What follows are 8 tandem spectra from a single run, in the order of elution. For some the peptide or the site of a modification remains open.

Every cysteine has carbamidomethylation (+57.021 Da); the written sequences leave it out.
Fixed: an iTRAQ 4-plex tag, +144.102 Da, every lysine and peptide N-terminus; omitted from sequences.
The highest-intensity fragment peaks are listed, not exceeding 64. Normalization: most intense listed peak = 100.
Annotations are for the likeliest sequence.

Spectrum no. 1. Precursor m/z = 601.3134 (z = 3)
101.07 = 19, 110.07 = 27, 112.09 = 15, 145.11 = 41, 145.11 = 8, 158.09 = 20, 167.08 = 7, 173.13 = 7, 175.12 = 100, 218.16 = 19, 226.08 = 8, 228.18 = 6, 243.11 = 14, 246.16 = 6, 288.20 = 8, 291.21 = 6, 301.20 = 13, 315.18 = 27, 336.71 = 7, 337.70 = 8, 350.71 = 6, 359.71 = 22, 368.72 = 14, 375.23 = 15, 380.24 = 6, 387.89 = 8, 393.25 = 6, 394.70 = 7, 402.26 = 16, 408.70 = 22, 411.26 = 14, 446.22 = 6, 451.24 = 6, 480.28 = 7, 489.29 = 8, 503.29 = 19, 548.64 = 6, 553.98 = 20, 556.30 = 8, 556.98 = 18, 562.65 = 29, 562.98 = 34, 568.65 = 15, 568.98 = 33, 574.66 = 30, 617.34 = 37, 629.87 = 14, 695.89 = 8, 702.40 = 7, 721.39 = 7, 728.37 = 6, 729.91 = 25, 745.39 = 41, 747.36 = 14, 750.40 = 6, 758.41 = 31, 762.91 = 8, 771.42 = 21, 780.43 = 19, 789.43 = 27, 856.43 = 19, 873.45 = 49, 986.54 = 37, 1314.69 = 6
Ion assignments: 175.12 y1, 873.45 y7, 745.39 y6, 145.11 cleaved tag, 617.34 y5, 986.54 y8, 315.18 b2-H3PO4, 729.91 y11-H3PO4++, 359.71 b4-H3PO4++, 408.70 b4++, 158.09 y1-NH3, 856.43 y7-NH3, 218.16 a1, 503.29 y4, 101.07 Q immonium, 375.23 y3, 112.09 R-NH3 immonium, 568.65 p-H3PO4+++, 243.11 internal QN, 629.87 y9++, 288.20 y2, 480.28 b6-H3PO4++, 728.37 y6-NH3, 446.22 b3-H3PO4, 246.16 b1
Assignment: TS[+79.9663]MKIQQNQSIR
Assignment confidence: strong

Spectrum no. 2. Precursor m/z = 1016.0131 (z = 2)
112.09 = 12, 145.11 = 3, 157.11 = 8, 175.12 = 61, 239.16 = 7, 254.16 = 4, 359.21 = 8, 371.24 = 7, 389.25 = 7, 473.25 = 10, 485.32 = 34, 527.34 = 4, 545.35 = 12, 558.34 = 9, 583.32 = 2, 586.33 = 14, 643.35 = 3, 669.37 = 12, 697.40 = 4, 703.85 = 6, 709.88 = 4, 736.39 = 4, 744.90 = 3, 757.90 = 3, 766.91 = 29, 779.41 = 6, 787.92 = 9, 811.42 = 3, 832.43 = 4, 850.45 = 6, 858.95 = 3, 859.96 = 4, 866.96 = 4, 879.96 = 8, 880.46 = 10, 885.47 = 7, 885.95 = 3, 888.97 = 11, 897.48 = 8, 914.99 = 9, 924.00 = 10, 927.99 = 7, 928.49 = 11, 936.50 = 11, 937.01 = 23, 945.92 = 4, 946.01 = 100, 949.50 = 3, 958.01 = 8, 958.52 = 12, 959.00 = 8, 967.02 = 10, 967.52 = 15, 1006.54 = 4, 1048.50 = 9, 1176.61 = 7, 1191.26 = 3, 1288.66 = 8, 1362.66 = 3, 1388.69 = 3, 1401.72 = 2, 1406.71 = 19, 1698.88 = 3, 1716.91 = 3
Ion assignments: 175.12 y1, 967.52 p-H3PO4++ iso1, 586.33 b4, 669.37 b5-H2O, 545.35 y4, 112.09 R-NH3 immonium, 473.25 b3, 967.02 p-H3PO4++, 880.46 b14-H3PO4++ iso1, 787.92 y13-H3PO4++, 558.34 a4, 359.21 b2, 879.96 b14-H3PO4++, 157.11 y1-H2O, 1176.61 b9-H3PO4, 371.24 internal TLR, 850.45 b6, 832.43 b6-H2O, 527.34 y4-H2O, 1006.54 b7, 145.11 cleaved tag, 1388.69 b11-H3PO4, 643.35 y5-NH3, 583.32 internal PDTLR
Assignment: VDNLTYRTS[+79.9663]PDTLRR
Assignment confidence: weak
Other contenders: VDNLTYRTSPDT[+79.9663]LRR [very weak]; VDNLTYRT[+79.9663]SPDTLRR [very weak]
The fragments leave the site open.

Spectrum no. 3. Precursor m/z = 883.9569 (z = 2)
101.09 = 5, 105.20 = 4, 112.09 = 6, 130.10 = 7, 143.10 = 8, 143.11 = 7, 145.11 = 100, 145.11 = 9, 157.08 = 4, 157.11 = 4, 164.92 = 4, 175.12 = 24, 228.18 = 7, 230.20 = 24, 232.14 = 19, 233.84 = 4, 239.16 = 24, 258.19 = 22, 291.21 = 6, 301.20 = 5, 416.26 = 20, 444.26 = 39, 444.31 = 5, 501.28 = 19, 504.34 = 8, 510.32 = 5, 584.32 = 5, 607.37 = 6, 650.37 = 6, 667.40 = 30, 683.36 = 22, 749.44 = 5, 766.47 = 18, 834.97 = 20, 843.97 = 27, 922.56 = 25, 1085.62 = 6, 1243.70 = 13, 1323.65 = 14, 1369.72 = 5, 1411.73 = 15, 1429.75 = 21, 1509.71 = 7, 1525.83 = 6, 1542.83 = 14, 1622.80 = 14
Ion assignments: 145.11 cleaved tag, 444.26 b3, 667.40 y4, 922.56 y7, 175.12 y1, 230.20 a1, 258.19 b1, 416.26 a3, 834.97 p-H3PO4++, 501.28 b4, 232.14 y2, 766.47 y5, 1411.73 y12-H3PO4, 1323.65 y10, 504.34 y3, 1509.71 y12, 112.09 R-NH3 immonium, 650.37 y4-NH3, 1085.62 y8, 584.32 b5-H3PO4, 749.44 y5-NH3, 157.11 y1-H2O
Assignment: IGEGT[+79.9663]YGVVYKGR
Assignment confidence: strong

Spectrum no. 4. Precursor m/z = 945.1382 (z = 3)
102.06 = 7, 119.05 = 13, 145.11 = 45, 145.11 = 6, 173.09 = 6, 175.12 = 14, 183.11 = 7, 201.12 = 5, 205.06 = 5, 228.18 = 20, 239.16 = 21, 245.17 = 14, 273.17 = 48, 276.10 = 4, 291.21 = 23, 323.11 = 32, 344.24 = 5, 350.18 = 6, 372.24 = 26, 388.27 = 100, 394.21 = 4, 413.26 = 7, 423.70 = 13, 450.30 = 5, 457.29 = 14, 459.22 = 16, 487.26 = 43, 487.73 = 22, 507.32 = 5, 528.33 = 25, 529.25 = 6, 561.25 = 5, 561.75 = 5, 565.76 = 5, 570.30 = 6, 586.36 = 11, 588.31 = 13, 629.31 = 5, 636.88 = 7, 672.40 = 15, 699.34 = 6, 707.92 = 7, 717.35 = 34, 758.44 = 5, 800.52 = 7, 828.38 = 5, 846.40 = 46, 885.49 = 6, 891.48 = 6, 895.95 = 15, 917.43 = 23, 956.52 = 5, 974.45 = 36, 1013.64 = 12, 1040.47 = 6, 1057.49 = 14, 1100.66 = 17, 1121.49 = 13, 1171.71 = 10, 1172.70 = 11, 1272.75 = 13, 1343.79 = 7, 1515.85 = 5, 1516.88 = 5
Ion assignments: 388.27 y2, 273.17 b1, 846.40 b6, 145.11 cleaved tag, 487.26 b3, 974.45 b8, 717.35 b5, 372.24 b2, 528.33 y4-H3PO4, 291.21 y1, 917.43 b7, 1100.66 y8-H3PO4, 672.40 y11-H3PO4++, 1057.49 b9-CH4SO, 245.17 a1, 457.29 y3-H3PO4, 1272.75 y10-H3PO4, 588.31 b4, 1121.49 b9, 1013.64 y7-H3PO4, 1172.70 y9-H3PO4 iso1, 586.36 y9-H3PO4++, 1171.71 y9-H3PO4, 800.52 y5-H3PO4, 183.11 internal VT-H2O, 636.88 y10-H3PO4++, 1343.79 y11-H3PO4, 707.92 y12-H3PO4++, 102.06 E immonium, 173.09 internal TA, 570.30 b4-H2O, 699.34 b5-H2O, 758.44 y13-H3PO4++, 201.12 internal VT, 507.32 y7-H3PO4++, 205.06 internal GM[+15.9949], 344.24 a2, 450.30 y6-H3PO4++, 828.38 b6-H2O, 276.10 internal AGM[+15.9949]
Assignment: QVDTEEAGM[+15.9949]VTAATASNVKAS[+79.9663]PK
Assignment confidence: very strong

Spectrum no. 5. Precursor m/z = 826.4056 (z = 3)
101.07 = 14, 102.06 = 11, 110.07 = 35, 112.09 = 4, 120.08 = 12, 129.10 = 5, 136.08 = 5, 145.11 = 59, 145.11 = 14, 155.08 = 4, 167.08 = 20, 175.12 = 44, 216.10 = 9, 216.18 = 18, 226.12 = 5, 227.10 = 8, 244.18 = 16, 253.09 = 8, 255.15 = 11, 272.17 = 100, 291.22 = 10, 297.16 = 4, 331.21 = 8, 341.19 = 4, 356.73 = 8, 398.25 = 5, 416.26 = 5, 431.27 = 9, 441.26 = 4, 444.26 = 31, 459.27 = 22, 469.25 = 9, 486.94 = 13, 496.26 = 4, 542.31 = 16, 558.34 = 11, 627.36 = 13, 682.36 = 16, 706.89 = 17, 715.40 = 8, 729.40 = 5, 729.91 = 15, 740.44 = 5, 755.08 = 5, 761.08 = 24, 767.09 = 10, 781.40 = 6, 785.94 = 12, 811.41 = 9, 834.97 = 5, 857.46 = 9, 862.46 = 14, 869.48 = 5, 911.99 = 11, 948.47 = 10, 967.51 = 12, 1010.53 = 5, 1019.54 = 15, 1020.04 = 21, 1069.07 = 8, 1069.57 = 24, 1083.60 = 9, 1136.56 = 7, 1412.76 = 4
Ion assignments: 272.17 y2, 145.11 cleaved tag, 175.12 y1, 459.27 b3, 216.18 a1, 706.89 y11-H3PO4++, 542.31 y8-H3PO4++, 244.18 b1, 682.36 y6-H3PO4, 101.07 Q immonium, 627.36 b5-H3PO4, 102.06 E immonium, 255.15 y2-NH3, 558.34 b4, 857.46 b13-H3PO4++, 469.25 y4-H3PO4, 811.41 y7-H3PO4, 1083.60 y8-H3PO4, 216.10 internal SQ, 431.27 a3, 331.21 b2, 740.44 b6-H3PO4, 869.48 b7-H3PO4, 112.09 R-NH3 immonium, 441.26 b3-H2O, 1412.76 y11-H3PO4, 341.19 y3-H3PO4
Assignment: VSQVS[+79.9663]LESLEKENVQS[+79.9663]PR
Assignment confidence: very strong

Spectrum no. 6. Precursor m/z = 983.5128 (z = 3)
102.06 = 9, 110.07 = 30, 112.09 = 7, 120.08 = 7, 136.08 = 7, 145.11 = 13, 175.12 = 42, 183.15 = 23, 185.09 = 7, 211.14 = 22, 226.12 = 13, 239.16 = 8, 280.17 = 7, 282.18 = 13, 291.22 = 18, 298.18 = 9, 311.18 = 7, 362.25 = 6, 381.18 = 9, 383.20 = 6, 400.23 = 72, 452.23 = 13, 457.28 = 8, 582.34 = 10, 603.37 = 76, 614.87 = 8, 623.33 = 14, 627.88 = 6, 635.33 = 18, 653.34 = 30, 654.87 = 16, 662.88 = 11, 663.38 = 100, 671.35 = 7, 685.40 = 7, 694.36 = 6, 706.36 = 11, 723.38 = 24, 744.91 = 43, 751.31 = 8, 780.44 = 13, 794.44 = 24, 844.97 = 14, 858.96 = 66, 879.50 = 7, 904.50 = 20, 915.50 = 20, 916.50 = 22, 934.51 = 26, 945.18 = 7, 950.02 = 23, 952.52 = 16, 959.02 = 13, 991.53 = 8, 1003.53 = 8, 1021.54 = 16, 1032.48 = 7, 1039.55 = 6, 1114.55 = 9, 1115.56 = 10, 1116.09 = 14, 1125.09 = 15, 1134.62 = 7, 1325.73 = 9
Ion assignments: 663.38 b10++, 603.37 b3, 400.23 y3, 858.96 b13++, 744.91 b11++, 175.12 y1, 653.34 y6-H3PO4, 934.51 y9-H3PO4, 794.44 b12++, 950.02 b15-H2O++, 183.15 internal PL-CO, 211.14 internal PL, 915.50 b14++, 1021.54 y10-H3PO4, 654.87 b10-NH3++, 282.18 internal PLA, 959.02 b15++, 145.11 cleaved tag, 226.12 internal PQ, 102.06 E immonium, 1325.73 b10, 298.18 internal PSL, 457.28 b6++, 751.31 y6, 1032.48 y9, 185.09 internal PS, 136.08 Y immonium, 280.17 internal PSL-H2O, 311.18 internal GPR, 112.09 R-NH3 immonium, 383.20 y3-NH3
Assignment: KADGPRPSLDYVELSPLAPSS[+79.9663]PQR
Assignment confidence: moderate

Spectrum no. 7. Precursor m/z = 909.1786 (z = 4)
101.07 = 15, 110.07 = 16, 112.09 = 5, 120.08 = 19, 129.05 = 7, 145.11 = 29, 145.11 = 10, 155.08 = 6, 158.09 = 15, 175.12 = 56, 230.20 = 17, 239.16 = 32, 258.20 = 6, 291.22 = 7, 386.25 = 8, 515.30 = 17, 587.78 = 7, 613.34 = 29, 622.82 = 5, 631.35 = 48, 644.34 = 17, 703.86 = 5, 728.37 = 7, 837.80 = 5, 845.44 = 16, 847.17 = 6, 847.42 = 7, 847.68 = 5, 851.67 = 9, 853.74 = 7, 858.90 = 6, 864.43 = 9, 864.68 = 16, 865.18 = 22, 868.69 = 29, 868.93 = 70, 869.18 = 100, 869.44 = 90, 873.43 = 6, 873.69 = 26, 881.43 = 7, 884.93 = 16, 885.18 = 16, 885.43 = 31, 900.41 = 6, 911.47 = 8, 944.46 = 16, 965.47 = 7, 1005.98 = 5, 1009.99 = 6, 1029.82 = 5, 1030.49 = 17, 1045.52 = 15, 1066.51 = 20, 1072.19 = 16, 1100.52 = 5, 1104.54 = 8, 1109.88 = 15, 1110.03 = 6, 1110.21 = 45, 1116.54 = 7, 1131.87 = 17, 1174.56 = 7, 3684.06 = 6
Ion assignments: 175.12 y1, 631.35 y6, 145.11 cleaved tag, 613.34 y6-H2O, 120.08 F immonium, 515.30 b3, 644.34 b4, 230.20 a1, 845.44 y8, 101.07 Q immonium, 1045.52 y19-H3PO4++, 158.09 y1-NH3, 386.25 b2, 965.47 b15-H3PO4++, 728.37 y7-H2O, 1174.56 y21-H3PO4++, 1110.03 y20-H3PO4++, 258.20 b1, 1009.99 y18-H3PO4++, 112.09 R-NH3 immonium, 622.82 y11++
Assignment: LQEEM[+15.9949]LQREEAES[+79.9663]TLQSFRQDVDNASLAR
Assignment confidence: weak
Other contenders: LQEEM[+15.9949]LQREEAESTLQS[+79.9663]FRQDVDNASLAR [very weak]; LQEEM[+15.9949]LQREEAEST[+79.9663]LQSFRQDVDNASLAR [very weak]
The fragments leave the site open.

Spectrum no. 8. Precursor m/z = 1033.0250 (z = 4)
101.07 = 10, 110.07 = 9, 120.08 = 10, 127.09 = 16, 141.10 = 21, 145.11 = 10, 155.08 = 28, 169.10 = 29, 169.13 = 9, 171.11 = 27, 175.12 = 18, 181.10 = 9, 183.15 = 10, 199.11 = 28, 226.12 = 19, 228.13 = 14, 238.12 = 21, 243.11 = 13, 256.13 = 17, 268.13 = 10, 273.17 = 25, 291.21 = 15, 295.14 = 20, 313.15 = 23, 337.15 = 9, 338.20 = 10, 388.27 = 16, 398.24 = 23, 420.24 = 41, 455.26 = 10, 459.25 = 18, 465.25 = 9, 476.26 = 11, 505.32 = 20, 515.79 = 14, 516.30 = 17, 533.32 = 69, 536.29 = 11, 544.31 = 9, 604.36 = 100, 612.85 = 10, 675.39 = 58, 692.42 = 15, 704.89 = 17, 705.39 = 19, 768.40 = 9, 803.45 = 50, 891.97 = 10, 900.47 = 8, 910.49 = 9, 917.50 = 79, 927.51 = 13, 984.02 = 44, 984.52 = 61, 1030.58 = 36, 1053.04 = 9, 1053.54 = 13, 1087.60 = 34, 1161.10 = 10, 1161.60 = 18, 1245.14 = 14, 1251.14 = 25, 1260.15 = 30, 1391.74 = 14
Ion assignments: 604.36 b4, 917.50 b7, 533.32 b3, 984.52 y19++ iso1, 675.39 b5, 803.45 b6, 984.02 y19++, 420.24 b2, 1030.58 b8, 1087.60 b9, 1260.15 y25-H3PO4++, 169.10 internal PA, 199.11 internal PT, 155.08 internal GP, 171.11 internal LG, 273.17 b1, 313.15 internal GPAS, 238.12 internal PAS-H2O, 141.10 internal PA-CO, 505.32 a3, 705.39 y13++ iso1, 226.12 internal GPA, 1161.60 y23-H3PO4++ iso1, 175.12 y1, 516.30 b3-NH3, 256.13 internal PAS, 704.89 y13++, 127.09 internal GP-CO, 1391.74 y13-NH3, 228.13 internal NL, 243.11 internal QN, 927.51 y8, 476.26 y4, 101.07 Q immonium, 120.08 F immonium, 455.26 y8-H2O++, 612.85 y11++, 145.11 cleaved tag, 891.97 y17++, 1161.10 y23-H3PO4++, 181.10 internal PT-H2O, 910.49 y8-NH3, 900.47 b7-NH3
Assignment: QFIAAQNLGPASGLPTPTSS[+79.9663]PSSSSLPSPLSPTPRPFGR
Assignment confidence: moderate
Other contenders: QFIAAQNLGPASGLPTPTS[+79.9663]SPSSSSLPSPLSPTPRPFGR [very weak]; QFIAAQNLGPASGLPTPT[+79.9663]SSPSSSSLPSPLSPTPRPFGR [very weak]; QFIAAQNLGPASGLPT[+79.9663]PTSSPSSSSLPSPLSPTPRPFGR [very weak]
The fragments leave the site open.

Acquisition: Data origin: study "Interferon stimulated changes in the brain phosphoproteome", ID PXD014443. Origin (species): Mus musculus. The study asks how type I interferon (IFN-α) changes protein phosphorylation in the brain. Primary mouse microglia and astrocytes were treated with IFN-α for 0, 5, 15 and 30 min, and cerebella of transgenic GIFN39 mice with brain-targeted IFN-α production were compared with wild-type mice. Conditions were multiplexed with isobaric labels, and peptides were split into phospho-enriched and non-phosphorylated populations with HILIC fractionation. Sample details: material: primary astrocytes; extract: singly phosphorylated peptides; fraction: 2. The digesting enzyme was trypsin. Data acquired on Q Exactive.